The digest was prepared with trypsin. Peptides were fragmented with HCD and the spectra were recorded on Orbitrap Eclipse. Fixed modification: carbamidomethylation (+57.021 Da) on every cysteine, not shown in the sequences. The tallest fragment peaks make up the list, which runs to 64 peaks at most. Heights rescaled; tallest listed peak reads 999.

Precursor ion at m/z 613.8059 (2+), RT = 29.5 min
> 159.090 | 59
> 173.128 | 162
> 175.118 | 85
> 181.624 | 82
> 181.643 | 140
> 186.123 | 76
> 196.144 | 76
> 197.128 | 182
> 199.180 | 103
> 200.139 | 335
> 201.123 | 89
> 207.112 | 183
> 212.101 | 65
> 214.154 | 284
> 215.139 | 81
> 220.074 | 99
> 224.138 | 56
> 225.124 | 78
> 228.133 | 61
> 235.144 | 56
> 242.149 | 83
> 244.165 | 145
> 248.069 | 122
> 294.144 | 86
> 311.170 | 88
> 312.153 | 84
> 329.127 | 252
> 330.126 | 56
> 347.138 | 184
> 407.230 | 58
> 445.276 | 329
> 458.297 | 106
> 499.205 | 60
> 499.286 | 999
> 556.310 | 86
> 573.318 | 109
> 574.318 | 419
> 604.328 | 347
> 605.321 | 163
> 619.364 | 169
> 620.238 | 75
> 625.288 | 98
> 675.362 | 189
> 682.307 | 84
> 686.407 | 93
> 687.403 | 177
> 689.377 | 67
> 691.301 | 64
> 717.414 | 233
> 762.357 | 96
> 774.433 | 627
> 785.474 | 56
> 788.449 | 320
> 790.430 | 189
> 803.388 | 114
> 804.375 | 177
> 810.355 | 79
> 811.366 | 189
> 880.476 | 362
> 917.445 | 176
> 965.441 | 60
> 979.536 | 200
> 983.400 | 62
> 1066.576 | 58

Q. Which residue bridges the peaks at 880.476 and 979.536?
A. Delta = 99.060; match: valine (V) (residue mass 99.068).

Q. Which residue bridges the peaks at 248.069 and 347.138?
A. For a gap of 99.069, the match is valine (V), with residue mass 99.068.

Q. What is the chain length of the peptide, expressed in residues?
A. Residues: 11.

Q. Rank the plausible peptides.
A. CSVYIGEGTLK (prob. 0.99)

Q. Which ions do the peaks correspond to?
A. 604.328 [y6], 717.414 [y7], 880.476 [y8], 979.536 [y9], 1066.576 [y10], 248.069 [b2], 347.138 [b3], 329.127 [b3-H2O], 220.074 [a2]

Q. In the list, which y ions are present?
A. y6, y7, y8, y9 and y10.